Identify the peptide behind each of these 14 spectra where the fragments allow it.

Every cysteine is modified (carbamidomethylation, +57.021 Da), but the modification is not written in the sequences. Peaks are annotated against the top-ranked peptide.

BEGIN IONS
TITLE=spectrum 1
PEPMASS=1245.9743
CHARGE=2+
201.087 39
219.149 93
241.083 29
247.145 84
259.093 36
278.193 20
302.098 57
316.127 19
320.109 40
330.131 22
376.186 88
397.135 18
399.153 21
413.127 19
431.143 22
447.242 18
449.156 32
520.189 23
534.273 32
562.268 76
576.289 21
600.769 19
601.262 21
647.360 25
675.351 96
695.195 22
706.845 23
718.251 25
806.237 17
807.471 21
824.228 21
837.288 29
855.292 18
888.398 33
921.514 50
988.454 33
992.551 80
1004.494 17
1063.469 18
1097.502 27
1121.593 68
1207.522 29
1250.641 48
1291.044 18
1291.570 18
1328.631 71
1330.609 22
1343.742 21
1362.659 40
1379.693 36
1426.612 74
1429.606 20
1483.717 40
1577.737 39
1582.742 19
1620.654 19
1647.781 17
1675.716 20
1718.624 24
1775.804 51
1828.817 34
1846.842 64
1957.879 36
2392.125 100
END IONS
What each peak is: AE internal (201.087), a2 (219.149), EE-H2O internal (241.083), b2 (247.145), EE internal (259.093), y3-H2O (302.098), y3 (320.109), AEE internal (330.131), b3 (376.186), y4-H2O (431.143), y4 (449.156), y5 (520.189), a4 (534.273), b4 (562.268), a5 (647.360), b5 (675.351), y7-H3PO4 (718.251), b6 (807.471), b7 (921.514), b8 (992.551), b9 (1121.593), b10 (1250.641), b11-NH3 (1362.659), b13-H3PO4 (1577.737), b13 (1675.716), y15-H3PO4 (1718.624)
Sequences that fit:
* FVEWLK(+4.03)NAEEES(+79.97)ES(+79.97)EAEEGD 0.99
Mass error: +0.1 ppm
Explained intensity: 52%

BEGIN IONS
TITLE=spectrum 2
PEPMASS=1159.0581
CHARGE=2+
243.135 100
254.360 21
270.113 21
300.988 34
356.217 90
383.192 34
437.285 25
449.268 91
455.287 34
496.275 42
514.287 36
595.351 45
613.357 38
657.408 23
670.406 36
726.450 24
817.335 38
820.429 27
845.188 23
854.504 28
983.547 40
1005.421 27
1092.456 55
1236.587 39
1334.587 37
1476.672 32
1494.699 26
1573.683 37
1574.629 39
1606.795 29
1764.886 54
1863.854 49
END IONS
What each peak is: b2 (243.135), b3 (356.217), y4 (449.268), b4 (455.287), b6-H2O (595.351), b6 (613.357), b7 (726.450), y7 (817.335), b8 (854.504), b9 (983.547), y9 (1005.421), y10 (1092.456), y12-H3PO4 (1236.587), y12 (1334.587), y14-H2O (1573.683), y15-H3PO4 (1606.795), y17-H3PO4 (1764.886)
Sequences that fit:
* ELLVSALQELESSTSNS(+79.97)PSNK(+4.03) 0.90
* ELLVSALQELESSTS(+79.97)NSPSNK(+4.03) 0.05
The doubt is over which residue is modified.
Mass error: -0.8 ppm
Explained intensity: 63%

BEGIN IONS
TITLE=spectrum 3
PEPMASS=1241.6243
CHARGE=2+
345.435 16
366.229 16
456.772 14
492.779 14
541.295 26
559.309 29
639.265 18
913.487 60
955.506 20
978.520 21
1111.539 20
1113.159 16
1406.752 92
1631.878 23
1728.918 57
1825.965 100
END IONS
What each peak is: y3 (366.229), b5-H3PO4 (559.309), b5-H2O (639.265), y17 2+ (913.487), b9-H3PO4 (978.520), y13 (1406.752), y15 (1631.878), y16 (1728.918), y17 (1825.965)
Sequences that fit:
* EVDK(+4.03)T(+79.97)PPPQPPLISSMDSISQK(+4.03) 0.60

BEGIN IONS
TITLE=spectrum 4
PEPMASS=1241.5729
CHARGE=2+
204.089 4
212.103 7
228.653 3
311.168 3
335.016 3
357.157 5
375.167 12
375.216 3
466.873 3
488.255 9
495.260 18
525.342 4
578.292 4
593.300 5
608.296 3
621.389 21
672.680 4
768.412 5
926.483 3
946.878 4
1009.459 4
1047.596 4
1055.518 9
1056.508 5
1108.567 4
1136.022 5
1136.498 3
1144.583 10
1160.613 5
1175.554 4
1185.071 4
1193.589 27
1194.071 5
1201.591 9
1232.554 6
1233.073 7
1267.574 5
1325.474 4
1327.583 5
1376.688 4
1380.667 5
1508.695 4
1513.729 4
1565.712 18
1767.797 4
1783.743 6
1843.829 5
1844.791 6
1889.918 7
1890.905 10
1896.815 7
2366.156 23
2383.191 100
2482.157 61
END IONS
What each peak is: y2 (311.168), y4 (495.260), y5-H3PO4 (578.292), prec-H2O 2+ (1232.554), prec-NH3 2+ (1233.073), b12 (1267.574), y12-H3PO4 (1376.688), b13 (1380.667), b14 (1508.695), y13-H3PO4 (1513.729), b15 (1565.712), y15 (1767.797), b18-H3PO4 (1889.918)
Sequences that fit:
* SNELGDVGVHCVLQGLQT(+79.97)PSCK(+4.03) 0.90
Mass error: -0.8 ppm
Explained intensity: 18%

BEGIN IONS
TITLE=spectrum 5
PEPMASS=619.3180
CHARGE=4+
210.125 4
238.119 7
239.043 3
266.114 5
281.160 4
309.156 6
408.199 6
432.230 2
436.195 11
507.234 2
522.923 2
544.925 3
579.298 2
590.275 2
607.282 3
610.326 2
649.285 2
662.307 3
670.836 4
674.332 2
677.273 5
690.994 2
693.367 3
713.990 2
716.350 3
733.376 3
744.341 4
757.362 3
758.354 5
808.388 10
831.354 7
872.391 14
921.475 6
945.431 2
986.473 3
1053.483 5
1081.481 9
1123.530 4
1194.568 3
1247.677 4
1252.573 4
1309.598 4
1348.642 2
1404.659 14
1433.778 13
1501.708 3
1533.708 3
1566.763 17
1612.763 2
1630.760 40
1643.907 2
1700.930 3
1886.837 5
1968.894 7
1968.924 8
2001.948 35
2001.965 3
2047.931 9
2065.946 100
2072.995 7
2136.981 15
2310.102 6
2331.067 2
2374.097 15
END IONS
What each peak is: b4-H3PO4 (432.230), b5-H3PO4 (579.298), a5 (649.285), b5 (677.273), b7-H3PO4 (733.376), b7 (831.354), y12 (1247.677), y14 (1433.778), y16 (1643.907), y17 (1700.930)
Sequences that fit:
* R(+6.02)AS(+79.97)EFPGPLSVTSHGR(+6.02)PEAPGTK(+4.03) 0.85
Mass error: -1.1 ppm
Explained intensity: 9%

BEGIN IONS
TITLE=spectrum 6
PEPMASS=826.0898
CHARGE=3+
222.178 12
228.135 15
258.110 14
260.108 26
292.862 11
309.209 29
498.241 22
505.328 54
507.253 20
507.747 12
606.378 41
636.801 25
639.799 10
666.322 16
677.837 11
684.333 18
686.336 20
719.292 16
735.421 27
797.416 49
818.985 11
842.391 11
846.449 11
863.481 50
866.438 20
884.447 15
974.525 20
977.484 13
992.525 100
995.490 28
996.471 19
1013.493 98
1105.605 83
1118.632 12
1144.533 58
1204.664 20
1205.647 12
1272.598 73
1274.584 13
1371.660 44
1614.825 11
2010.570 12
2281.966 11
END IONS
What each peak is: y2 (222.178), QV internal (228.135), EQ internal (258.110), MQ internal (260.108), y3 (309.209), b10-H2O 2+ (498.241), y5 (505.328), b10 2+ (507.253), y6 (606.378), b12 2+ (636.801), b7-H2O (666.322), b7 (684.333), b13 2+ (686.336), y7 (735.421), b8 (797.416), y8-NH3 (846.449), y8 (863.481), b9-H2O (866.438), b9 (884.447), y9 (992.525), b10-H2O (995.490), b10 (1013.493), y10 (1105.605), b11 (1144.533), y11 (1204.664), b12 (1272.598), b13 (1371.660)
Sequences that fit:
* SSVSHSVLSEMQVIEQETPVSAK(+4.03) 0.99
Mass error: +0.4 ppm
Explained intensity: 83%

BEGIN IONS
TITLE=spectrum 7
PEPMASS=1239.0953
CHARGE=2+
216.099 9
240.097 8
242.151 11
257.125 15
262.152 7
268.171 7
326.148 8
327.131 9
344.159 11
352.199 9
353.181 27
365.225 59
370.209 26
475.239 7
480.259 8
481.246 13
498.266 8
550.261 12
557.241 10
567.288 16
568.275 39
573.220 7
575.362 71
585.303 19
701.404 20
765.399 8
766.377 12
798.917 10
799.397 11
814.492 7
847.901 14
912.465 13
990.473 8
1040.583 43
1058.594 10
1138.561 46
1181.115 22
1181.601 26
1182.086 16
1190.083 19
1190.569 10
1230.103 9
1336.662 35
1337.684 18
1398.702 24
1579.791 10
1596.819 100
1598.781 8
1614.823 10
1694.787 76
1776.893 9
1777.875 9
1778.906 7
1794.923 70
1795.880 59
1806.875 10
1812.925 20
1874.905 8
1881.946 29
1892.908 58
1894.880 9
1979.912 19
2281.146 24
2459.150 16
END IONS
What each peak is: QS internal (216.099), b2 (242.151), QQ internal (257.125), y2 (268.171), QQS-H2O internal (326.148), QQS internal (344.159), b3-H2O (352.199), b3-NH3 (353.181), y3 (365.225), b3 (370.209), b4-H2O (480.259), b4-NH3 (481.246), b4 (498.266), PTPTC internal (557.241), b5-H2O (567.288), b5-NH3 (568.275), y5 (575.362), b5 (585.303), y7-H3PO4 (701.404), b7-NH3 (766.377), y15-H3PO4 2+ (798.917), y8-H3PO4 (814.492), y15 2+ (847.901), y8 (912.465), y18 2+ (990.473), y10-H3PO4 (1040.583), y10 (1138.561), prec-H2O 2+ (1230.103), y12 (1336.662), y15-H3PO4 (1596.819), y15 (1694.787), y17-H3PO4 (1794.923), y18-H3PO4 (1881.946), y17 (1892.908), y18 (1979.912)
Sequences that fit:
* QLQQSPTPTCPTPELGS(+79.97)PLPSR(+6.02) 0.99
Mass error: -0.2 ppm
Explained intensity: 69%

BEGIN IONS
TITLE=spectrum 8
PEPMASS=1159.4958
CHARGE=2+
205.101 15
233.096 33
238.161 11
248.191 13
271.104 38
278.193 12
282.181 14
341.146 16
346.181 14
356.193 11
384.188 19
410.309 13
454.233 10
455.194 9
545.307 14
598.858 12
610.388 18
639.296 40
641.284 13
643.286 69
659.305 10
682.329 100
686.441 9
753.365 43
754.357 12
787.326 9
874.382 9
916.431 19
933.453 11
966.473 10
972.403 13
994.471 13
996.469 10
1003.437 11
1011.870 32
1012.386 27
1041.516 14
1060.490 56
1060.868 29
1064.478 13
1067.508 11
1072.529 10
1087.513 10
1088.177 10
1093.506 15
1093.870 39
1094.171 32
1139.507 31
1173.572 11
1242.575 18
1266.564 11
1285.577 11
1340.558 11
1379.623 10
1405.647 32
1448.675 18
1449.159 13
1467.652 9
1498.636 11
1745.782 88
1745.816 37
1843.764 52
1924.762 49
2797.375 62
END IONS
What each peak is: a2 (205.101), b2 (233.096), y2 (238.161), PDQ internal (341.146), b3 (346.181), y4 (454.233), y6 (682.329), y7 (753.365), y8 (916.431), y18-H3PO4 2+ (994.471), y10 (1060.490), y11 (1173.572), y12-H3PO4 (1242.575), y12 (1340.558), y13-H3PO4 (1405.647), b13-H3PO4 (1467.652), y16-H3PO4 (1745.782), y16 (1843.764)
Sequences that fit:
* TMIEPDQYS(+79.97)LGSYAPMSEGR(+6.02) 0.99
Mass error: +1.3 ppm
Explained intensity: 38%

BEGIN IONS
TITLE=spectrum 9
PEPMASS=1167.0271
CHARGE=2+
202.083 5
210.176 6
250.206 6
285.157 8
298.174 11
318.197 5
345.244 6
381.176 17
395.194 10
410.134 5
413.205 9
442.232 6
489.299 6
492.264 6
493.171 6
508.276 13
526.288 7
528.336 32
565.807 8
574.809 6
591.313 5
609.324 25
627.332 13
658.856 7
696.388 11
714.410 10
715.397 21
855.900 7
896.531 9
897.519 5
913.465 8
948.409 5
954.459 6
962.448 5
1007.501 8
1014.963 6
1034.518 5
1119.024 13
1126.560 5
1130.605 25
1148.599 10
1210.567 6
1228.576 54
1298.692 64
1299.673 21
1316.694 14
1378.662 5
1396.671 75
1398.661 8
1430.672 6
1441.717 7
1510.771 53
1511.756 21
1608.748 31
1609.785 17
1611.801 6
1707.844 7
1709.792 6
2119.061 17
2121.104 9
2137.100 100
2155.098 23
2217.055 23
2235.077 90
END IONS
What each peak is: y2 (318.197), PDPA internal (381.176), b3 (410.134), b4-H3PO4 (413.205), b4-H2O (493.171), b5-H3PO4 (526.288), y4 (528.336), y10-H3PO4 2+ (565.807), b6-H3PO4 (627.332), b10-H3PO4 (1007.501), y10-H3PO4 (1130.605), y10-H2O (1210.567), y10 (1228.576), y12-H3PO4 (1298.692), y12-H2O (1378.662), y12 (1396.671), y14-H3PO4 (1510.771), y14 (1608.748), y15-H3PO4 (1611.801), y15 (1709.792)
Sequences that fit:
* S(+79.97)ELTLTPDPAPPMAHS(+79.97)PLHR(+6.02) 0.90
Mass error: -1.0 ppm
Explained intensity: 41%

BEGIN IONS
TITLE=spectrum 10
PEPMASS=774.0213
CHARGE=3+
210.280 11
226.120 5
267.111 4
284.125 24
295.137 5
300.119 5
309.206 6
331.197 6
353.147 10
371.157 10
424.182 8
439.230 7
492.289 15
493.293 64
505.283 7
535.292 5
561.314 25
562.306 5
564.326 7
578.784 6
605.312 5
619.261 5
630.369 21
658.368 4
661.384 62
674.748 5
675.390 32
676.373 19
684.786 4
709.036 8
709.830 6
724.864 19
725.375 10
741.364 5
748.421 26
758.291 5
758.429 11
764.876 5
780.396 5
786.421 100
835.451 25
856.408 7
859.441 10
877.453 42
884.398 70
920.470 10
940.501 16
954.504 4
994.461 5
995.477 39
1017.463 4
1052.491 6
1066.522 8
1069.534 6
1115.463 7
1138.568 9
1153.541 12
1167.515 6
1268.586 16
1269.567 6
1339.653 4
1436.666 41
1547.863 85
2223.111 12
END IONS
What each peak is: PQ internal (226.120), PAD internal (284.125), y3 (309.206), y7 2+ (331.197), PADS internal (371.157), b4 (492.289), y5 (493.293), b5-H3PO4 (561.314), y6 (564.326), b11-H3PO4 2+ (578.784), b11-NH3 2+ (619.261), b6-H3PO4 (658.368), y7 (661.384), y15-H2O 2+ (709.830), prec-H3PO4 3+ (741.364), y8 (748.421), b7-H3PO4 (786.421), y9 (835.451), a7 (856.408), b7 (884.398), b9-H3PO4 (954.504), y10 (995.477), b9 (1052.491), y11 (1066.522), b10-H3PO4 (1069.534), y12 (1153.541), b10 (1167.515), y13 (1268.586), y15 (1436.666)
Sequences that fit:
* R(+6.02)ESIS(+79.97)PQPADSACSSPAPSTGK(+4.03) 0.99
Mass error: -1.2 ppm
Explained intensity: 59%

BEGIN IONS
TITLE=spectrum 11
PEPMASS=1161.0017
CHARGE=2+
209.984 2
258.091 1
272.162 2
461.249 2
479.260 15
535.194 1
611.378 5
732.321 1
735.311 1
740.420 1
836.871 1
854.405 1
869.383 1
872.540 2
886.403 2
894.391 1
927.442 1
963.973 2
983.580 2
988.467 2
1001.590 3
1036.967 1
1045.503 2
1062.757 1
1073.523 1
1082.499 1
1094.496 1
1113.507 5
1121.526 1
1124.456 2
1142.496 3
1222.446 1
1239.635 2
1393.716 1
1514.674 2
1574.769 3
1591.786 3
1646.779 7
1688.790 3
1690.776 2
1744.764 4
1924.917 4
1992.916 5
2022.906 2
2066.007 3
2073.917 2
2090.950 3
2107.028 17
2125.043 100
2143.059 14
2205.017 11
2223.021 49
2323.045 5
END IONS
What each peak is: b3 (272.162), y4-H2O (461.249), y4 (479.260), y5 (611.378), b7-H3PO4 (732.321), y6 (740.420), b8-H3PO4 (869.383), y7 (872.540), y14 2+ (894.391), y8-H2O (983.580), y8 (1001.590), b18-H3PO4 2+ (1036.967), b11-H3PO4 (1222.446), y12-H3PO4 (1393.716), b15-H3PO4 (1744.764), y17-H3PO4 (2022.906)
Sequences that fit:
* SLAFDS(+79.97)EHS(+79.97)ADEK(+4.03)EK(+4.03)PCAK(+4.03) 0.80
* S(+79.97)LAFDSEHS(+79.97)ADEK(+4.03)EK(+4.03)PCAK(+4.03) 0.10
The doubt is over which residue is modified.

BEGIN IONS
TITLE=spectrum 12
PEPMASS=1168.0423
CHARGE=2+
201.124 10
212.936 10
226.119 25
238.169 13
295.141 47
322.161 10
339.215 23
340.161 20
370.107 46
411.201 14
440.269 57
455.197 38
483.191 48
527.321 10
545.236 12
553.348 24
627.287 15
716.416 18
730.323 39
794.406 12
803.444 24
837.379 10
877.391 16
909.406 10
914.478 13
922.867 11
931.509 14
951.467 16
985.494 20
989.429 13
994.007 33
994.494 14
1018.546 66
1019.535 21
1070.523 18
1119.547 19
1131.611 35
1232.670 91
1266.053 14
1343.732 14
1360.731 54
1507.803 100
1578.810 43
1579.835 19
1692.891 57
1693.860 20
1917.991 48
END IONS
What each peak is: LS internal (201.124), PQ internal (226.119), y2 (238.169), y3 (339.215), PQN internal (340.161), PQNA internal (411.201), y4 (440.269), b5-H3PO4 (545.236), y5 (553.348), y6 (716.416), b7-H3PO4 (730.323), y7 (803.444), b8-H3PO4 (877.391), y8-NH3 (914.478), y8 (931.509), y18-H3PO4 2+ (994.007), y9 (1018.546), y10 (1131.611), y11 (1232.670), y12 (1360.731), y13 (1507.803), y14 (1578.810), y15 (1692.891), y17 (1917.991)
Sequences that fit:
* SYS(+79.97)PQNAFQTLSQSYITTSK(+4.03) 0.90
* S(+79.97)YSPQNAFQTLSQSYITTSK(+4.03) 0.10
The doubt is over which residue is modified.
Mass error: -0.8 ppm
Explained intensity: 65%

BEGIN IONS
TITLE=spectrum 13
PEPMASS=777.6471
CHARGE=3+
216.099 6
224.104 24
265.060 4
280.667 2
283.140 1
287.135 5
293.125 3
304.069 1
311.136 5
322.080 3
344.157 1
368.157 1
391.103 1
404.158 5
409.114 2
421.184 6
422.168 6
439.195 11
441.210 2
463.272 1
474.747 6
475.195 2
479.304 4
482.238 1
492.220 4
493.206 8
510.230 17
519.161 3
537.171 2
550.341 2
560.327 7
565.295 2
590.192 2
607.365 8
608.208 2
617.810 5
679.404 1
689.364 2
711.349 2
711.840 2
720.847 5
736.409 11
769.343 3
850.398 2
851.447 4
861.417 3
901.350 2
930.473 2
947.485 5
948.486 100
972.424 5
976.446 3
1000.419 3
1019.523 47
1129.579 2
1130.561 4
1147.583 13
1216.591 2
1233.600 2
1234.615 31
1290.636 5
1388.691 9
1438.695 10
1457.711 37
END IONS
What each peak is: y5 2+ (280.667), y4 (463.272), y5 (560.327), y6 (689.364), y8 (861.417), b7-H3PO4 (901.350), y9 (976.446), b8-H3PO4 (1000.419)
Sequences that fit:
* M(+15.99)R(+6.02)EDYDS(+79.97)VEQDGDEPGPQR(+6.02) 0.75

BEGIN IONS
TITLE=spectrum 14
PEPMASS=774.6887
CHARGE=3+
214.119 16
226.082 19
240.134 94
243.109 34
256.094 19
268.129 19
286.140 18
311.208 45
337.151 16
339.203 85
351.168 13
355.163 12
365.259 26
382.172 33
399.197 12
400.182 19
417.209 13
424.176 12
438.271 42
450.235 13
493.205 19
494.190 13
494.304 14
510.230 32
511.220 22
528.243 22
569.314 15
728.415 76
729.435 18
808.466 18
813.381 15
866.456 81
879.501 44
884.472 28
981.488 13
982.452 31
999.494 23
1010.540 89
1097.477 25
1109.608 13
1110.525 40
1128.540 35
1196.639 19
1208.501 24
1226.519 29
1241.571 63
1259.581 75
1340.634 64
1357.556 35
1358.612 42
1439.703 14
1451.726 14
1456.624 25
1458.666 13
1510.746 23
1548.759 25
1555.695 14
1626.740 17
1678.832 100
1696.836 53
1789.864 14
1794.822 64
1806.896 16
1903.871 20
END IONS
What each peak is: VN internal (214.119), PAA internal (240.134), NQ internal (243.109), b3-H2O (268.129), b3 (286.140), PAAV internal (339.203), y3 (365.259), b4-H2O (382.172), GVNQ internal (399.197), b4 (400.182), PAAVV internal (438.271), y4 (494.304), b5-H2O (510.230), b5-NH3 (511.220), b5 (528.243), PAAVVM internal (569.314), y6 (728.415), y8-H3PO4 (884.472), y8 (982.452), y9-H3PO4 (999.494), y9 (1097.477), y10-H3PO4 (1128.540), y10-H2O (1208.501), y10 (1226.519), y11-H3PO4 (1259.581), y11 (1357.556), y12 (1456.624), y13 (1555.695), y14 (1626.740), y16-H3PO4 (1696.836), y16 (1794.822)
Sequences that fit:
* EGVNQPAAVVMEDSS(+79.97)PHEALR(+6.02) 0.85
* EGVNQPAAVVMEDS(+79.97)SPHEALR(+6.02) 0.10
The doubt is over which residue is modified.
Mass error: -0.5 ppm
Explained intensity: 53%

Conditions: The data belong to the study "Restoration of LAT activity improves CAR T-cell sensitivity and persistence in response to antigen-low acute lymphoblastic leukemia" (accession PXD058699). Source organism: Homo sapiens. enzyme=trypsin. Acquisition instrument: Q Exactive HF-X. Fragments with a clear isotope pattern were recalculated as singly charged ions.